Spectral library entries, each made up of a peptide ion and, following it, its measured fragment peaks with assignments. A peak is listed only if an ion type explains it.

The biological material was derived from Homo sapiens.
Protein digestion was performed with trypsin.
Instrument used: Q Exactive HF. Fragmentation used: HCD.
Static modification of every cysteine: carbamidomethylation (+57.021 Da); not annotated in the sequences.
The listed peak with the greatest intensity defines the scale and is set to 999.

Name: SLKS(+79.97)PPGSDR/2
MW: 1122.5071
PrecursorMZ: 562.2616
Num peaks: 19
173.1287 216 a2
175.1192 139 y1
201.1238 77 b2
296.1007 48 internal KS(+79.97)
314.6566 66 y6++
329.2188 127 b3
349.1671 65 y7-H3PO4++
398.2404 339 b4-H3PO4
413.2147 254 y8-H3PO4++
462.2034 473 y8++
496.2174 107 b4
513.2731 769 parent-H3PO4++
531.2523 109 y5
553.2563 62 parent-H2O++
628.3054 999 y6
697.3275 670 y7-H3PO4
795.3043 178 y7
825.4226 87 y8-H3PO4
923.4008 64 y8
Probability: 0.99